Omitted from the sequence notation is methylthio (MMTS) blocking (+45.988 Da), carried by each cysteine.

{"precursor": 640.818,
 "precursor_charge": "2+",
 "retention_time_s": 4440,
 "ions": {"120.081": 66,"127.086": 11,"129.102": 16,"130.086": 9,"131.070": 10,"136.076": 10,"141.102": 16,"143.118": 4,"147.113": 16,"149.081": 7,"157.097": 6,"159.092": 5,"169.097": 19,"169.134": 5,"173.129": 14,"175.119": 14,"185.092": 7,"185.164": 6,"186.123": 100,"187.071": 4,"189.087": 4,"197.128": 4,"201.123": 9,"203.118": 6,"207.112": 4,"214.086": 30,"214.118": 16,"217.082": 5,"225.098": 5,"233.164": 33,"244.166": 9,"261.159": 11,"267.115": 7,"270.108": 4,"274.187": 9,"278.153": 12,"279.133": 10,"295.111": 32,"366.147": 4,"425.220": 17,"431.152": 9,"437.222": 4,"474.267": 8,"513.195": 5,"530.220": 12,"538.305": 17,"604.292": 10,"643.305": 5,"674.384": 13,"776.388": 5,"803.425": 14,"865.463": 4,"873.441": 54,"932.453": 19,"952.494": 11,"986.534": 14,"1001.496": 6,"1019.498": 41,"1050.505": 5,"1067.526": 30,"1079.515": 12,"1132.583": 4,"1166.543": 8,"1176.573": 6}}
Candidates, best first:
* NVDSNNVLFMK - 99%
Modifications: none; Elemental formula: C55H89N15O18S; Calculated monoisotopic mass: 1279.6231 Da; Matched intensity: 39%; From protein: Uncharacterized protein (AXG93_1823s1020, A0A176VWK6); Neutral mass: 1279.621 Da
Peak annotations:
120.081	F immonium
129.102	y(1)-H2O
130.086	y(1)-NH3
147.113	y(1)
186.123	a(2)
214.118	b(2)
278.153	y(2)
425.220	y(3)
431.152	int(DSNN)
474.267	int(NVLF)
513.195	b(5)-NH3
530.220	b(5)
538.305	y(4)
865.463	y(7)
952.494	y(8)
1067.526	y(9)

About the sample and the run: Sample source (organism): Marchantia polymorpha. The peptides come from proteins digested with trypsin. The fragmentation method was HCD, and the measurements were made on Orbitrap Exploris 480.